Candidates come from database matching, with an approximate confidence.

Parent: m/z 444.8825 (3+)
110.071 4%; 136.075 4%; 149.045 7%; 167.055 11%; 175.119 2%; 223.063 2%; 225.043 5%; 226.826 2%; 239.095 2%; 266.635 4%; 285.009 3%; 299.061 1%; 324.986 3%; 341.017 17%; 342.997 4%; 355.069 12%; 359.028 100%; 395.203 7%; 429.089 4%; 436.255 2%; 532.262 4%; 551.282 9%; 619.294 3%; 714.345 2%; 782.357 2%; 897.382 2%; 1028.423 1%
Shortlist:
1. [TMTpro]-MDYSHGYR 0.99
Modifications: a TMTpro tag on the N-terminus | Monoisotopic mass: 1331.6253 Da | Error: +0.3 ppm | Cleavages seen: 6 of 7 | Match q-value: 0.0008 | From protein: Uncharacterized protein (Bd2005, Q6MLK3) | Protein positions: 162-169 | Order not shown by the fragments: G6-Y7
Peak identities: 551.28 = b2, 395.20 = y3, 532.26 = y4, 110.07 = immonium H, 136.08 = immonium Y, 266.64 = y4++, 619.29 = y5, 897.38 = y7, 714.35 = b3, 436.26 = b1, 782.36 = y6, 175.12 = y1

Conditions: Proteolysis was carried out with trypsin. Analysis was carried out on Orbitrap Fusion Lumos.